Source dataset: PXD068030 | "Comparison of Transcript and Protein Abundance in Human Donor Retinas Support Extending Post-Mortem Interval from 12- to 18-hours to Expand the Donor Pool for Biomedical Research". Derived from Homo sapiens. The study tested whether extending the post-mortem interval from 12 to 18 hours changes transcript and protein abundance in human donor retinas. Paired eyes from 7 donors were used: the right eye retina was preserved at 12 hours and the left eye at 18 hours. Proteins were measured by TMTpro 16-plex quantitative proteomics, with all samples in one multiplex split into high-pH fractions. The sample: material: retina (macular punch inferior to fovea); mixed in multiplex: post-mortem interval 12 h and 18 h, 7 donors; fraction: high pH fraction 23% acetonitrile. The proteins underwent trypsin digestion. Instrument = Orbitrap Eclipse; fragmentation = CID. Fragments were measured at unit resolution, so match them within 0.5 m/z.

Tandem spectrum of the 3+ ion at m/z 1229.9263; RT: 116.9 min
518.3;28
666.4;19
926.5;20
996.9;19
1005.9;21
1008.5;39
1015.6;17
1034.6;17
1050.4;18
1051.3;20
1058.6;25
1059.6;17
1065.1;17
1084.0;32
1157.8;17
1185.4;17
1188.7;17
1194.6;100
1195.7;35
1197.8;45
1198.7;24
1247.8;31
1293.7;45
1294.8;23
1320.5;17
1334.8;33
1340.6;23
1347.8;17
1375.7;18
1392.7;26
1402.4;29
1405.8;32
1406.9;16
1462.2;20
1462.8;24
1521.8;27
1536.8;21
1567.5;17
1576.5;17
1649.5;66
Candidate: (tmtpro)-NVPGIDSAYLAMDTEEGVEVVWNEVQFSER (0.90)
Modified residues: a TMTpro tag on the N-terminus | Chemical formula: C156[13C]7H248N38[15N]2O55S | Calculated mass: 3686.7735 Da | Mass error: -4.5 ppm | Matched intensity: 71% | Backbone bonds with an ion: 15 of 29 | Taxon: Homo sapiens | Residues the ladder does not order: N1-V2, P3-A8, Y9-L10, D13-E16, N23-E24, Q26-F27, S28-R30
Ion assignments:
1194.6 y9
1649.5 b27(2+)
1293.7 y10
1197.8 b20(2+)
1008.5 y8
1195.7 y9+i
1334.8 b10
1084.0 b18(2+)
1405.8 b11
1247.8 b21(2+)
518.3 b2
1521.8 y12
1392.7 y11
1058.6 b8
1340.6 b22(2+)
1294.8 y10+i
1005.9 b16(2+)
1536.8 b12
1462.2 b24(2+)
666.4 y5
1375.7 y11-NH3
1059.6 b8+i
1034.6 b17(2+)
1406.9 b11+i